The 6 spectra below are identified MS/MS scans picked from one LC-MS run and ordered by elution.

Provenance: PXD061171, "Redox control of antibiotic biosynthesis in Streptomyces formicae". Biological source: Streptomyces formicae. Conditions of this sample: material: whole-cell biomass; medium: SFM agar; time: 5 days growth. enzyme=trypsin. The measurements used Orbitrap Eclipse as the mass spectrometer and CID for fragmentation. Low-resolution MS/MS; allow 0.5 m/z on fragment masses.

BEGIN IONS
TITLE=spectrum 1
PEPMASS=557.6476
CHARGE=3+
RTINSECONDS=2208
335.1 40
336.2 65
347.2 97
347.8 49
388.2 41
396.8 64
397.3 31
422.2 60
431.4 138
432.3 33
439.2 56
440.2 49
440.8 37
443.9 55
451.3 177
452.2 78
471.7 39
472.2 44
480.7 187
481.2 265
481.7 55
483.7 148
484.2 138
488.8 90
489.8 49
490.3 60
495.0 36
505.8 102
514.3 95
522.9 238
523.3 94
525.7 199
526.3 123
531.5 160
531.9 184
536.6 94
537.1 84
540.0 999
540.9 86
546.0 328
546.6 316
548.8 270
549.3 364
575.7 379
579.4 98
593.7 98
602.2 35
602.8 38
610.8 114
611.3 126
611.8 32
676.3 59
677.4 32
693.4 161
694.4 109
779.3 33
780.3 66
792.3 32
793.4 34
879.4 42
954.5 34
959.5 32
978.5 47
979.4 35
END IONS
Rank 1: (+304.21)-SNQGTSVNQK(+304.21)
Match confidence: highly likely
Explained intensity: 16% | Species: Streptomyces formicae
Labelled peaks: y3^2 = 347.2; b6-H2O^2 or y5-H2O^2 = 431.4; y1 = 451.3; b8^2 = 546.6; y2 = 579.4; b9^2 = 611.3; y3 = 693.4; b7 = 978.5; b7 iso1 = 979.4

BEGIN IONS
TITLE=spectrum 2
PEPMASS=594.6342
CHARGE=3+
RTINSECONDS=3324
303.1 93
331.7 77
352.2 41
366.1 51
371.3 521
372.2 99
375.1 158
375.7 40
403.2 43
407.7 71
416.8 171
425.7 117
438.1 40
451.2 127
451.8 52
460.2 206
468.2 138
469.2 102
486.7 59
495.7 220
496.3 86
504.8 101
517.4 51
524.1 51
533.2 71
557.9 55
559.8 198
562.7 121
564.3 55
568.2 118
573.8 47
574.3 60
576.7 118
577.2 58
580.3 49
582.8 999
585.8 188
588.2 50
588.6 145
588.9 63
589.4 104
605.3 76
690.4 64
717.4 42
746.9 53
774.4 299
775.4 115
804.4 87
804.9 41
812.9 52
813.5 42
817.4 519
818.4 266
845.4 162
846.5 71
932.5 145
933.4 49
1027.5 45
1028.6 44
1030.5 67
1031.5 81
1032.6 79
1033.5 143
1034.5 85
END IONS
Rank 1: (+304.21)-YHGSTSAGQWLDR
Match confidence: almost certain
Explained intensity: 29% | Species: Streptomyces formicae
Labelled peaks: b2^2 = 303.1; b3^2 = 331.7; b4^2 = 375.1; y3 = 403.2; b5^2 = 425.7; b1 = 468.2; b7^2 = 504.8; y9^2 = 517.4; b8^2 = 533.2; b2 = 605.3; b10^2 = 690.4; y5 = 717.4; b11^2 = 746.9; y6 = 774.4; y6 iso1 = 775.4; b12^2 = 804.4; y7 = 845.4; y7 iso1 = 846.5; y8 = 932.5; y8 iso1 = 933.4; y9 = 1033.5; y9 iso1 = 1034.5

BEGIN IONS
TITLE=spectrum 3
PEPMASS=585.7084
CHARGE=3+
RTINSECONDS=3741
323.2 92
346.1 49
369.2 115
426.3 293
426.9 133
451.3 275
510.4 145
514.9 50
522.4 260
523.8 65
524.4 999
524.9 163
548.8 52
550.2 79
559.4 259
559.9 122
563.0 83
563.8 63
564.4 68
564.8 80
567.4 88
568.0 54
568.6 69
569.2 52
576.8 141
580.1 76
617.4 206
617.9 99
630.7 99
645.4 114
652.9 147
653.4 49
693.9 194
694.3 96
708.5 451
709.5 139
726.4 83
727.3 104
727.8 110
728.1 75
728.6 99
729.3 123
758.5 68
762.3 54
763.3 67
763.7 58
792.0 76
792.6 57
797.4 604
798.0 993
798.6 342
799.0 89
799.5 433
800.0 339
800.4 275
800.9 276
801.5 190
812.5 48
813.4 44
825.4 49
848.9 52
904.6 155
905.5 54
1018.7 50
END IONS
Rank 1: (+304.21)-K(+304.21)NPVWAK(+304.21)
Match confidence: almost certain
Explained intensity: 29% | Species: Streptomyces formicae
Labelled peaks: b1^2 = 369.2; b2^2 = 426.3; y1 = 451.3; y2 = 522.4; b4^2 = 524.4; b5^2 = 617.4; b6^2 = 652.9; y3 = 708.5; y5 = 904.6; y5 iso1 = 905.5; y6 = 1018.7

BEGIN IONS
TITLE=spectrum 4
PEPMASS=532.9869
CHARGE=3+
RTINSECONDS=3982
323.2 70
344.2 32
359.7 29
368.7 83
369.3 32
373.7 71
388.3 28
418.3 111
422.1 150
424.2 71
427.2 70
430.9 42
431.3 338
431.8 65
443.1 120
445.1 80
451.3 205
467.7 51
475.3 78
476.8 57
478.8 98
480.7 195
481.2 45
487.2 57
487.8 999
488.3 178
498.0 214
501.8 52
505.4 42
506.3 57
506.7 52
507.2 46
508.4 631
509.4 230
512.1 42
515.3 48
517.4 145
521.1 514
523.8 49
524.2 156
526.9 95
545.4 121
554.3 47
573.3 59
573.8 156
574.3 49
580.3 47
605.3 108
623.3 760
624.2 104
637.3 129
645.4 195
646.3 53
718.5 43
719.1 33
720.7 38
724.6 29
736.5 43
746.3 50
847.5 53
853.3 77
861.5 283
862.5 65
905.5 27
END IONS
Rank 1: (+304.21)-LVQTDLDGK(+304.21)
Match confidence: almost certain
Explained intensity: 59% | Species: Streptomyces formicae
Labelled peaks: y4^2 = 368.7; b4^2 = 373.7; b1 = 418.3; b5^2 = 431.3; y1 = 451.3; y6^2 = 476.8; b6-H2O^2 = 478.8; b6^2 = 487.8; y2 = 508.4; y2 iso1 = 509.4; b2 = 517.4; b7^2 = 545.4; b8^2 = 573.8; y3-H2O = 605.3; y3 = 623.3; y3 iso1 = 624.2; b3 = 645.4; b3 iso1 = 646.3; y4 = 736.5; b5 = 861.5; b5 iso1 = 862.5

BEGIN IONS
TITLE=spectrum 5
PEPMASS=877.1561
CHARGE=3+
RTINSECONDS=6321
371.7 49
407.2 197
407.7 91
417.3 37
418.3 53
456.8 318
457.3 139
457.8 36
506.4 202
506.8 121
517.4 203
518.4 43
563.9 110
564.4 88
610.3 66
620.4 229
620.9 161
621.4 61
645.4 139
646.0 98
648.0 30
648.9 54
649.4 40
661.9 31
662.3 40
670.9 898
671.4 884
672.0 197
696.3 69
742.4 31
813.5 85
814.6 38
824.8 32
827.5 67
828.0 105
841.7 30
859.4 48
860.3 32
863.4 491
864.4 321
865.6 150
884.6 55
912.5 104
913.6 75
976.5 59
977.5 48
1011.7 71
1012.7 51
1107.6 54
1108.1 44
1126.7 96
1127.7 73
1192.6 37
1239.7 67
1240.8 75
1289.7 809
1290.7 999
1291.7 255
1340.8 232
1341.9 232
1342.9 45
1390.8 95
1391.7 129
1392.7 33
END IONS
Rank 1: (+304.21)-LVPQAVVDLTPDTLPYWELR
Match confidence: almost certain
Explained intensity: 56% | Species: Streptomyces formicae
Labelled peaks: b5^2 = 407.2; y3 = 417.3; b1 = 418.3; b6^2 = 456.8; b7^2 = 506.4; b2 = 517.4; b2 iso1 = 518.4; b8^2 = 563.9; b9^2 = 620.4; y10^2 = 645.4; b10-H2O^2 = 661.9; b10^2 = 670.9; b4 = 742.4; b5 = 813.5; b5 iso1 = 814.6; b13^2 = 827.5; y14^2 = 859.4; y6 = 863.4; y6 iso1 = 864.4; b6 = 912.5; b6 iso1 = 913.6; y7 = 976.5; b7 = 1011.7; b7 iso1 = 1012.7; b8 = 1126.7; b8 iso1 = 1127.7; y9 = 1192.6; b9 = 1239.7; y10 = 1289.7; b10 = 1340.8; b10 iso1 = 1341.9; y11 = 1390.8

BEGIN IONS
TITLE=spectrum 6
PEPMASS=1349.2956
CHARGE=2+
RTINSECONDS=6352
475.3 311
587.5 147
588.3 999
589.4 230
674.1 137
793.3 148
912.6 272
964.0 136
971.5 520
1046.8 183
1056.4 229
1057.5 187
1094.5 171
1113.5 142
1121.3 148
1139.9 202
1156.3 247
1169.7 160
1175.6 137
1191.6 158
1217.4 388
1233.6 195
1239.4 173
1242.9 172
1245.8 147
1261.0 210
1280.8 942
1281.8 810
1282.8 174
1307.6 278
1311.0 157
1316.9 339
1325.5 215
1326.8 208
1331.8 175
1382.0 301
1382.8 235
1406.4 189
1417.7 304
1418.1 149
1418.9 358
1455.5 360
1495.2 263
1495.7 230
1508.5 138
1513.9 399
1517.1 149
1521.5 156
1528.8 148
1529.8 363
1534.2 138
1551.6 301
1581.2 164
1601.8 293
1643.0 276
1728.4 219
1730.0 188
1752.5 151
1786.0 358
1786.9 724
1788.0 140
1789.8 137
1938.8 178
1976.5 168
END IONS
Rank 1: (+304.21)-VALPQVGSLFTPLVQQYTK(+304.21)
Match confidence: highly likely
Explained intensity: 37% | Species: Streptomyces formicae
Labelled peaks: b2 = 475.3; b3 = 588.3; b3 iso1 = 589.4; b6 = 912.6; y5 = 971.5; y16-H2O^2 = 1046.8; b9 = 1169.7; y8 = 1280.8; y8 iso1 = 1281.8; b10 = 1316.9; y9 = 1382.0; y9 iso1 = 1382.8; b11 = 1417.7; y10 = 1528.8; y13 = 1786.0